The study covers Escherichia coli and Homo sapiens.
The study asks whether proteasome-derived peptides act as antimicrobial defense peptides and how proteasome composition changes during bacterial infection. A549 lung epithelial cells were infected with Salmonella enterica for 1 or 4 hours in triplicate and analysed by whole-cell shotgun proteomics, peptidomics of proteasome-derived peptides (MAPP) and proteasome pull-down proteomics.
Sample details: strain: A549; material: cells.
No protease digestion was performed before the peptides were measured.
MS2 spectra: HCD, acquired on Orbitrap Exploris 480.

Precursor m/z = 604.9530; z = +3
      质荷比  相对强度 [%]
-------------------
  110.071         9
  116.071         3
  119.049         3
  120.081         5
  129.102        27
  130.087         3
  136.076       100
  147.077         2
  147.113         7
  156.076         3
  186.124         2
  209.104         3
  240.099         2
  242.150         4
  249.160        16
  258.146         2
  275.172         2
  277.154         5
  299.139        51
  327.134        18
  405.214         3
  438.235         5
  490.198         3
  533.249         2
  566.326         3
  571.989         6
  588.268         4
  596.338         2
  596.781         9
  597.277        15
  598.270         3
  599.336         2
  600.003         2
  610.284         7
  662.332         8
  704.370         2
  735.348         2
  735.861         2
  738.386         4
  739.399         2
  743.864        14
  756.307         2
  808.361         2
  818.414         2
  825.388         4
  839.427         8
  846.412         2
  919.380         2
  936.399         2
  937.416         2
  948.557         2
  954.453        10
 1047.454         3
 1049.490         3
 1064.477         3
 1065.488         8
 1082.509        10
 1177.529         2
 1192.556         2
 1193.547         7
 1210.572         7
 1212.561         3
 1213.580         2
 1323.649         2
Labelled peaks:
y1 +K 147.113
y2 +Q 275.172
y3 +Y 438.235
y5 +GD 610.284
y6 +K 738.386
y7 +T 839.427
y8 +D 954.453
y9 +Q 1082.509
y10 +Q 1210.572
y11 +I 1323.649
y11^2 662.332
y12^2 +Y 743.864
y13^2 +Y 825.388
b2 +YY 327.134
b3 +Y 490.198
y1-H2O 129.102
y1-NH3 130.087
y2-NH3 258.146
y9-NH3 1065.488
y9-NH3^2 533.249
y10-H2O 1192.556
y10-NH3 1193.547
y10-H2O^2 596.781
y10-NH3^2 597.277
y12-NH3^2 735.348
a2 299.139
internal KG 186.124
internal IQ 242.150
internal YI-CO 249.160
internal YI 277.154
internal YIQ 405.214
imm. Y 136.076
Matches:
1) YYYIQQDTKGDYQK 99%
Mass error: +0.3 ppm; Intensity explained: 81%; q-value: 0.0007; Observed mass: 1811.837 Da; Order not fixed by the main ion series: G10-D11